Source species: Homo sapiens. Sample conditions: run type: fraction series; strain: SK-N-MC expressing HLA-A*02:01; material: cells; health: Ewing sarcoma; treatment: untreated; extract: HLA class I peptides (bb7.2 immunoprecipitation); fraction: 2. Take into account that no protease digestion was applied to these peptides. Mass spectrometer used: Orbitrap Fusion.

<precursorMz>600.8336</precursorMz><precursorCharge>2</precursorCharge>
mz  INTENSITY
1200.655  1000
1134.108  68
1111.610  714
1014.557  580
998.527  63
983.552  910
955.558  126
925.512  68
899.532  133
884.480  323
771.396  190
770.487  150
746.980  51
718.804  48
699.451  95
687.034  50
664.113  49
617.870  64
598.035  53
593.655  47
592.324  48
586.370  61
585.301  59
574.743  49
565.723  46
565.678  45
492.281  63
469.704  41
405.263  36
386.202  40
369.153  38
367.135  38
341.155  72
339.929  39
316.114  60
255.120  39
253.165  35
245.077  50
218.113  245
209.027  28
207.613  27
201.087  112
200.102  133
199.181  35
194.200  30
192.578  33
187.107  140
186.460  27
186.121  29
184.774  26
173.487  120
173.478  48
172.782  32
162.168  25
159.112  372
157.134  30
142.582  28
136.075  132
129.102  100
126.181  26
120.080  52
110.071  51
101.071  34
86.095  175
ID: SVDEALRLVQA, 99%
Calculated mass: 1199.6510 Da
Explained intensity: 74%
Bonds covered: 9 of 10
Order not shown by the fragments: S1-V2
What each peak is: 1200.66 parent, 983.55 b9, 1111.61 b10, 1014.56 y9, 159.11 a2, 884.48 b8, 218.11 y2, 771.40 b7, 86.10 L/I immonium, 770.49 y7, 187.11 b2, 200.10 y2-18, 899.53 y8, 955.56 a9, 201.09 y2-17, 699.45 y6, 492.28 b9^2, 586.37 y5, 316.11 DEA internal, 245.08 DE internal, 592.32 parent-17^2, 386.20 b7^2, 101.07 Q immonium